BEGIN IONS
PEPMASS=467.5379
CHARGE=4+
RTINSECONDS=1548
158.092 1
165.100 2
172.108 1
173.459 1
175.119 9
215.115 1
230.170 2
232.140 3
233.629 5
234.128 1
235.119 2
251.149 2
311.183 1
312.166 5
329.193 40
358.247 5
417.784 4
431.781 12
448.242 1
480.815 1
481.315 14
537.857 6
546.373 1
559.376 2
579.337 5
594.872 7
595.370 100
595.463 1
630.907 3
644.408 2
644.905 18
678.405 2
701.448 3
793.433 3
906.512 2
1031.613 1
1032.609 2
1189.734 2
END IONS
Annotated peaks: 595.370 = b6++, 329.193 = y3, 644.905 = b7++, 481.315 = b4++, 431.781 = b3++, 175.119 = y1, 537.857 = b5++, 312.166 = y3-NH3, 233.629 = y4++, 579.337 = y5, 358.247 = b2++, 793.433 = y7, 701.448 = b8++, 232.140 = y2, 1189.734 = b6, 678.405 = y6, 230.170 = tag ion, 906.512 = y8, 251.149 = int. LH, 165.100 = y3++, 235.119 = int. HP, 234.128 = y4++ 13C, 448.242 = y4-H2O, 215.115 = y2-NH3, 158.092 = y1-NH3, 311.183 = y3-H2O
First choice: (+229.16)-K(+229.16)QFVIDVLHPGR (99%)
Mods: a TMT 6/10/11-plex tag on the N-terminus and a TMT 6/10/11-plex tag on K1 | Calculated mass: 1866.1245 Da | Intensity explained: 90% | Backbone bonds with an ion: 10 of 11 | Precursor neutral mass: 1866.122 Da | Order not fixed by the main ion series: K1-Q2

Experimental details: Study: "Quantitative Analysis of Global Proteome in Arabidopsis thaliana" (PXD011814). The biological material was derived from Arabidopsis thaliana. Quantitative proteomics of Arabidopsis thaliana seedlings comparing the gr1 mutant with wild type. Samples were TMT 6-plex labelled, pooled and fractionated by high pH reverse-phase HPLC, so each run is one fraction of the mixed sample. Experimental condition: material: seedling. The protease here was trypsin. The measurements used Q Exactive as the mass spectrometer and HCD for fragmentation.